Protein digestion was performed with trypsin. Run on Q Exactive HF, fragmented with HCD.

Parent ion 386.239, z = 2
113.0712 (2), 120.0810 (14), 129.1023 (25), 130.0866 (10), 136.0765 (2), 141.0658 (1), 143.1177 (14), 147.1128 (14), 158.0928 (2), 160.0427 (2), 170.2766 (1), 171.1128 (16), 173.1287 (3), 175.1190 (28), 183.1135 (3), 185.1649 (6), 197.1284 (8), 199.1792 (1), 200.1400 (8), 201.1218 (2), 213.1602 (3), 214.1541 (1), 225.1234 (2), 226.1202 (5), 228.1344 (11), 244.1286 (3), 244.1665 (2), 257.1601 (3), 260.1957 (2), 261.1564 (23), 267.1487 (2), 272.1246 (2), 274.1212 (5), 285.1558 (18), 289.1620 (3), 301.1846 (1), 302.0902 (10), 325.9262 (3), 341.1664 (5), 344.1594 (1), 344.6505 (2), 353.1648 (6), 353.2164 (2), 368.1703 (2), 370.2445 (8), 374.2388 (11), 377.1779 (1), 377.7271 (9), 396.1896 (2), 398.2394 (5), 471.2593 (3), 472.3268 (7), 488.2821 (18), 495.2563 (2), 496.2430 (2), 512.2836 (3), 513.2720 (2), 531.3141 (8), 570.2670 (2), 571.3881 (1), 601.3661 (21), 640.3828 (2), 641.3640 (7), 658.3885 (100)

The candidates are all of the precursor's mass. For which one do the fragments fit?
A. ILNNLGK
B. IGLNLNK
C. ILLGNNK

B
Counting the matched b and y ions gives 2 for A, 9 for B and 3 for C.

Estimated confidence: near certain, 99%
Fragment assignments:
* 129.1023 = y1-H2O
* 130.0866 = y1-NH3
* 143.1177 = a2
* 147.1128 = y1
* 171.1128 = b2
* 200.1400 = int LN-CO
* 228.1344 = int LN
* 244.1286 = y2-NH3
* 261.1564 = y2
* 285.1558 = int GLN
* 301.1846 = y5++
* 370.2445 = a4
* 374.2388 = y3
* 377.7271 = precursor-NH3++
* 398.2394 = b4
* 471.2593 = y4-NH3
* 488.2821 = y4
* 601.3661 = y5
* 641.3640 = y6-NH3
* 658.3885 = y6